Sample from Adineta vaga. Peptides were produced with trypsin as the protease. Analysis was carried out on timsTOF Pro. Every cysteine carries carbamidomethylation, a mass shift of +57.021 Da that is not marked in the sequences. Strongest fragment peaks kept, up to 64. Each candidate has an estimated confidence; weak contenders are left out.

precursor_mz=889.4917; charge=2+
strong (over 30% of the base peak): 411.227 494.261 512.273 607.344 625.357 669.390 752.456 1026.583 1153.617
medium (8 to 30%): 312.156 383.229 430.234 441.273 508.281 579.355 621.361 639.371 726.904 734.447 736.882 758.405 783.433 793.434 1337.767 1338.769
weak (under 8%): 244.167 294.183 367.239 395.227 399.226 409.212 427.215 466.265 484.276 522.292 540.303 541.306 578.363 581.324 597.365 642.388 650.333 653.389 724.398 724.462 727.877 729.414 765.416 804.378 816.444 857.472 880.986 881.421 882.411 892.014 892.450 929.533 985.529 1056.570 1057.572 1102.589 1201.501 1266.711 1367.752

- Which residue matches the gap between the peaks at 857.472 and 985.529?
  The difference is 128.057, which corresponds to glutamine (Q), residue mass 128.059.

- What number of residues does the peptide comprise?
  Residues: 17.

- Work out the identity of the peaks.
  430.234 → y4+
758.405 → y7+
857.472 → y8+
985.529 → y9+
1056.570 → y10+
1153.617 → y11+
1266.711 → y12+
1367.752 → y13+
312.156 → b3+
411.227 → b4+
512.273 → b5+
625.357 → b6+
494.261 → b5-H2O+
607.344 → b6-H2O+
383.229 → a4+
484.276 → a5+
597.365 → a6+
880.986 → parent-NH3++
1057.572 → y10+ isotope

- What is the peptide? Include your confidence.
  * PVDVTIPAQVTNLGPEK (confidence 99%)

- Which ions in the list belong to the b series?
  b3, b4, b5 and b6.

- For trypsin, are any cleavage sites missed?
  No site was missed.